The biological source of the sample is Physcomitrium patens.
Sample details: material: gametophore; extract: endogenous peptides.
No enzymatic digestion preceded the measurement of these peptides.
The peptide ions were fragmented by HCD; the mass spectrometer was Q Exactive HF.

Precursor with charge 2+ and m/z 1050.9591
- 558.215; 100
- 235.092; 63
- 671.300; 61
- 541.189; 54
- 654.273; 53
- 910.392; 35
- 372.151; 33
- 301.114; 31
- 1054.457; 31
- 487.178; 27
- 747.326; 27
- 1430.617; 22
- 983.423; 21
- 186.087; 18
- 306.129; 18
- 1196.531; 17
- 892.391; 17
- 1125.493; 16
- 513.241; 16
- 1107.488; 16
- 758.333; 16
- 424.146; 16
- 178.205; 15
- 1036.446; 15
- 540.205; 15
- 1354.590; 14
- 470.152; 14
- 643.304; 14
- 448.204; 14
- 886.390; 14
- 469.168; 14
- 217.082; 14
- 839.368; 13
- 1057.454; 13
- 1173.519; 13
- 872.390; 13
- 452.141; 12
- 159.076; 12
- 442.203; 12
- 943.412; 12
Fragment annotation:
y2 +SE: 235.092
y3 +A: 306.129
y5 +AA: 448.204
y9: 747.326
y10 +Y: 910.392
y11 +F: 1057.454
y15: 1430.617
b3 +DAN: 301.114
b4 +A: 372.151
b5 +D: 487.178
b6 +A: 558.215
b7 +I: 671.300
b8 +S: 758.333
b9 +Q: 886.390
b10 +G: 943.412
b13 +TFY: 1354.590
y2-H2O: 217.082
b5-H2O: 469.168
b5-NH3: 470.152
b6-H2O: 540.205
b6-NH3: 541.189
b7-NH3: 654.273
b12-H2O: 1173.519
a2: 159.076
a7: 643.304
internal AN: 186.087
Rank 1: DANADAISQGTFYGGGQAAASE
Posterior probability: 99%
Theoretical neutral mass: 2099.9032 Da | Error: +0.2 ppm | Share of listed intensity explained: 76% | Bonds covered: 14 of 21 | Protein match: Ribulose bisphosphate carboxylase/oxygenase activase, chloroplastic (LOC112292188, A0A2K1JCZ6) | Residues: 426-447 | Observed mass: 2099.904 Da | Order not fixed by the main ion series: D1-N3, G14-Q17, S21-E22